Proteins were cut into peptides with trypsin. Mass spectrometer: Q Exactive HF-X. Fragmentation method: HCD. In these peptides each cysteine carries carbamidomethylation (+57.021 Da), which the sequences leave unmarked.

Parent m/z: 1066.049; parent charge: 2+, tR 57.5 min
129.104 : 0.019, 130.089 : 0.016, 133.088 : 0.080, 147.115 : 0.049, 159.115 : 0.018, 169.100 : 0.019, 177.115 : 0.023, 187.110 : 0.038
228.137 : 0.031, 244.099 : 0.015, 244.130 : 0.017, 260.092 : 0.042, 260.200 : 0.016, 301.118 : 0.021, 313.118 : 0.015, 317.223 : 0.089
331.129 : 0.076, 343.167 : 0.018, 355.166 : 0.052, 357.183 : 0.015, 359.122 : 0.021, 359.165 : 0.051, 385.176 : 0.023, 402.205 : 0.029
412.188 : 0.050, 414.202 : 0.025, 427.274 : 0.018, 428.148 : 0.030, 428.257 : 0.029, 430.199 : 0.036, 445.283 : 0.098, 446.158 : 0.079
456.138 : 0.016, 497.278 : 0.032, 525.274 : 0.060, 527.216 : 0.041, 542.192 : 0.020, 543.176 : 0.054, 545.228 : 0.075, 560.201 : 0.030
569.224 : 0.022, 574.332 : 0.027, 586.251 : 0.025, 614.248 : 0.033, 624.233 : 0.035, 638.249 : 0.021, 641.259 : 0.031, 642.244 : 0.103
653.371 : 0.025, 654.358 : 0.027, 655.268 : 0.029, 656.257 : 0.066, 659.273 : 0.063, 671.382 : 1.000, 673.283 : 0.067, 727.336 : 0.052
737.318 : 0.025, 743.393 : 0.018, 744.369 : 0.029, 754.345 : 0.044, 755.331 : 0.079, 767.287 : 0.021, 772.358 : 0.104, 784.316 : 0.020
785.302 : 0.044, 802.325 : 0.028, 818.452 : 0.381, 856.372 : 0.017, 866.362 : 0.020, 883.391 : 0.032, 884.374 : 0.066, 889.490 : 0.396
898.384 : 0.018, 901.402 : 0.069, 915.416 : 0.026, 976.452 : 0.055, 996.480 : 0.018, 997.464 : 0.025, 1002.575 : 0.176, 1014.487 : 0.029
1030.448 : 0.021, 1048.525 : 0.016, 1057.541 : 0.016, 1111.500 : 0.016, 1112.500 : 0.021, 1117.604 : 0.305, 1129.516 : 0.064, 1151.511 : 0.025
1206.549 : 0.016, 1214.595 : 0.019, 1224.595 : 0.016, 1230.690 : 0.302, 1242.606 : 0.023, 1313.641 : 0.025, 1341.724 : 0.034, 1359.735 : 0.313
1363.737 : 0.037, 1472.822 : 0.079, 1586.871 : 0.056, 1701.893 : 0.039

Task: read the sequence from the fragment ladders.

Precursor record: m/z 1066.049 | charge 2+ | neutral mass 2130.083 Da.

y ions, from the C-terminus, starting at water plus a proton (19.018):
y1 147.115: +128.097 = K
y2 260.200: +113.085 = L/I
y3 317.223: +57.023 = G
y4 445.283: +128.060 = Q
y5 574.332: +129.049 = E
y6 671.382: +97.050 = P
y7 818.452: +147.070 = F
y8 889.490: +71.038 = A
y9 1002.575: +113.085 = L/I
y10 1117.604: +115.029 = D
y11 1230.690: +113.086 = L/I
y12 1359.735: +129.045 = E
y13 1472.822: +113.087 = L/I
y14 1586.871: +114.049 = N
y15 1701.893: +115.022 = D
Remainder from the last y ion to MH+: 429.20 = a gap, left open

b series, read from the N-terminus, beginning at a proton (1.007):
b2 187.110: +186.103 = possibly S + V
b3 244.130: +57.020 = G
b? 430.199: +186.069 = possibly W, or A + D, or E + G
b? 545.228: +115.029 = D
b? 659.273: +114.045 = N
b? 772.358: +113.085 = L/I
b? 901.402: +129.044 = E
b? 1014.487: +113.085 = L/I
b? 1129.516: +115.029 = D
b? 1242.606: +113.090 = L/I
b? 1313.641: +71.035 = A

From these steps alone: [gap 186.103]G[gap 186.069]DNLELDLAFPEQGLK. L is written for L/I.

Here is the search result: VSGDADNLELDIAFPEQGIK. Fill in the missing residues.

Gap 186.103 -> VS (186.100)
Gap 186.069 -> DA (186.064)
Whole peptide: calculated 2130.048 Da, measured 2130.083.

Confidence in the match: 0.99
Peak assignments: 671.382 = y6, 889.490 = y8, 818.452 = y7, 1359.735 = y12, 1117.604 = y10, 1230.690 = y11, 1002.575 = y9, 772.358 = b8, 642.244 = b7-NH3, 445.283 = y4, 317.223 = y3, 1472.822 = y13, 755.331 = b8-NH3, 331.129 = internal SGDA, 545.228 = b6, 901.402 = b9, 884.374 = b9-NH3, 1129.516 = b11, 659.273 = b7, 525.274 = internal PEQGI, 1586.871 = y14, 355.166 = internal PEQ, 412.188 = b5-H2O, 147.115 = y1, 754.345 = b8-H2O, 260.092 = internal SGD, 527.216 = b6-H2O, 1701.893 = y15, 187.110 = b2, 430.199 = b5, 1341.724 = y12-H2O, 883.391 = b9-H2O, 641.259 = b7-H2O, 228.137 = internal NL, 1014.487 = b10, 402.205 = a5, 428.257 = y4-NH3, 654.358 = y6-NH3, 574.332 = y5, 414.202 = internal ADNL, 1313.641 = b13, 653.371 = y6-H2O, 997.464 = b10-NH3, 1242.606 = b12, 1112.500 = b11-NH3, 301.118 = internal ADN, 359.122 = internal GDAD, 169.100 = b2-H2O, 129.104 = y1-H2O, 159.115 = a2, 343.167 = internal DNL, 996.480 = b10-H2O, 427.274 = y4-H2O, 244.130 = b3, 260.200 = y2, 130.089 = y1-NH3, 1057.541 = precursor-NH3++, 1224.595 = b12-H2O, 1111.500 = b11-H2O, 357.183 = internal NLE